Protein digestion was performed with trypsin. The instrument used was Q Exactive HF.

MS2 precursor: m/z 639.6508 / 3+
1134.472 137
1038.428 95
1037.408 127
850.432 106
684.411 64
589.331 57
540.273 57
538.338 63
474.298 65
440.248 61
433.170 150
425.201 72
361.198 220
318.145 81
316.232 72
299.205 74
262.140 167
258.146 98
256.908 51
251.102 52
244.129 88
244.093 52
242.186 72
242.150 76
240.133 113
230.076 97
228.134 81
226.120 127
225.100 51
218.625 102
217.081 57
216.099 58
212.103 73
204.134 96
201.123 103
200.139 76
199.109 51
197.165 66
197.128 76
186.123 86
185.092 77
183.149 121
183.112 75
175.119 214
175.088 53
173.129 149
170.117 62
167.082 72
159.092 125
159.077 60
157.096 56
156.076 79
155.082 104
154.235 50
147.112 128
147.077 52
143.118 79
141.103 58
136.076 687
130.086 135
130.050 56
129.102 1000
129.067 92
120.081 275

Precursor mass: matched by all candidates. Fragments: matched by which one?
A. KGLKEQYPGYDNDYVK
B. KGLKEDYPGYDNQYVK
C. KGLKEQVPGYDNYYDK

It's C: KGLKEQVPGYDNYYDK. Matched b and y ions by option: 4 for A, 3 for B and 8 for C.

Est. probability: 0.99
Fragment matches: 129.102 y1-H2O, 136.076 imm. Y, 262.140 y2, 433.170 internal PGYD, 1134.472 y9, 130.086 y1-NH3, 147.112 y1, 1037.408 y8, 244.129 y2-H2O, 186.123 b2, 318.145 internal PGY, 299.205 b3, 425.201 y3, 684.411 b6, 538.338 b5-H2O, 141.103 b3-H2O(2+)